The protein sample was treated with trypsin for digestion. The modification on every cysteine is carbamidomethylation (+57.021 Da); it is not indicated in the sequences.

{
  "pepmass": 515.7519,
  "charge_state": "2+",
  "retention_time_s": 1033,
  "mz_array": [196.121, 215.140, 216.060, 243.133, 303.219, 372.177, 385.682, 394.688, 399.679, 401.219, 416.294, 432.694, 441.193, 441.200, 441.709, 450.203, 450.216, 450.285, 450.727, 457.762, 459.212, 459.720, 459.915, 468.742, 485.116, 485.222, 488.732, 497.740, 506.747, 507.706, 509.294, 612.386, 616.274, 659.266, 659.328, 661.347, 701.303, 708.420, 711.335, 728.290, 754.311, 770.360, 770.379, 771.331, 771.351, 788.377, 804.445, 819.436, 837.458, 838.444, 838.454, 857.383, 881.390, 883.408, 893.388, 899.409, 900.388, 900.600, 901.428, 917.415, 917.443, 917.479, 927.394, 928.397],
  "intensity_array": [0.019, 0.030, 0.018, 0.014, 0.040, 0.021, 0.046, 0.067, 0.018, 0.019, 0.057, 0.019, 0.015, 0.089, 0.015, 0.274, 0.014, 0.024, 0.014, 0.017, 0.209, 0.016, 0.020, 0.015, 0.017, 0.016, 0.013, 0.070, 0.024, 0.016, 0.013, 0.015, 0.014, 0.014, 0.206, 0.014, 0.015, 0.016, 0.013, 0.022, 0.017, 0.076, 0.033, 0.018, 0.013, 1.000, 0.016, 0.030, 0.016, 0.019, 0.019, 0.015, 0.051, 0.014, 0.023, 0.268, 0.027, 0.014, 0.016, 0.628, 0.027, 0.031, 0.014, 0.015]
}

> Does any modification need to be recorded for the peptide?
Yes, the peptide is modified: phosphorylation on Y4.

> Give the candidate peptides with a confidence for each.
IEEY[Phospho]LKR, probability 0.99

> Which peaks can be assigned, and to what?
215.140: a2; 243.133: b2; 303.219: y2; 372.177: b3; 385.682: y5-H2O^2; 394.688: y5^2; 416.294: y3; 450.203: y6-H2O^2; 459.212: y6^2; 506.747: p-H2O^2; 659.328: y4; 728.290: b5; 770.360: y5-H2O; 771.351: y5-NH3; 788.377: y5; 899.409: y6-H2O; 900.388: y6-NH3; 917.415: y6

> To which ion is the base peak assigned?
m/z 788.377 = y5; the last 5 residues (EYLKR), charge 1+.

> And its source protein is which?
Transcription initiation factor IIE subunit beta (GTF2E2, P29084), residues 233 to 239.

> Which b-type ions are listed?
b2, b3 and b5.

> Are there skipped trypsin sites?
Missed cleavage count: 1; located after K6.